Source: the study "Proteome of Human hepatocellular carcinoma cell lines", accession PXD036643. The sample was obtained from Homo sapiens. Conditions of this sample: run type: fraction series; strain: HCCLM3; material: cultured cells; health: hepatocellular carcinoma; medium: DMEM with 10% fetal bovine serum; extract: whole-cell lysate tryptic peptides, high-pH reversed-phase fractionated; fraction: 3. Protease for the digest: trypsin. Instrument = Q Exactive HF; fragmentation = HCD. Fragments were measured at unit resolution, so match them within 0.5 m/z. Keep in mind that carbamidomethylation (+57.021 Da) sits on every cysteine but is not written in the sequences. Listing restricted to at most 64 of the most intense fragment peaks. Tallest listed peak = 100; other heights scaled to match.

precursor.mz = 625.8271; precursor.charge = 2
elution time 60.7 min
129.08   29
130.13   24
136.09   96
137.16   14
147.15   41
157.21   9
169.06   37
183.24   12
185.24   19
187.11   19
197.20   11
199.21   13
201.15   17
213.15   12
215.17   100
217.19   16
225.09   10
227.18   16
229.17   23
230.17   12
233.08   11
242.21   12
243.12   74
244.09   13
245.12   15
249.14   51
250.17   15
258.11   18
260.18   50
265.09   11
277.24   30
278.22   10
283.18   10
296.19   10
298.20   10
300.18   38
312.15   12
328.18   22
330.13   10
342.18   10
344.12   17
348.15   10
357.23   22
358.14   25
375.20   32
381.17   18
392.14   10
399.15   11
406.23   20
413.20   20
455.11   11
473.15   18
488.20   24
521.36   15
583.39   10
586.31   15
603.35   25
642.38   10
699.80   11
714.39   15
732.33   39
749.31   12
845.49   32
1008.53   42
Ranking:
#1 LEYLEDIDLK (confidence 0.99)
Modifications: none; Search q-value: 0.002; Protein: Peroxiredoxin-like 2A (PRXL2A, Q9BRX8); Position in protein: 46-55; Species: Homo sapiens; Neutral mass: 1249.640 Da; Residues whose order the peaks leave open: L1-E2
Identified fragments: 129.08 y1-H2O | 136.09 Imm-Y | 147.15 y1 | 215.17 a2 | 225.09 b2-H2O | 242.21 y2-H2O | 243.12 b2 | 260.18 y2 | 357.23 y3-H2O | 375.20 y3 | 406.23 b3 | 488.20 y4 | 586.31 y5-NH3 | 603.35 y5 | 714.39 y6-H2O | 732.33 y6 | 845.49 y7 | 1008.53 y8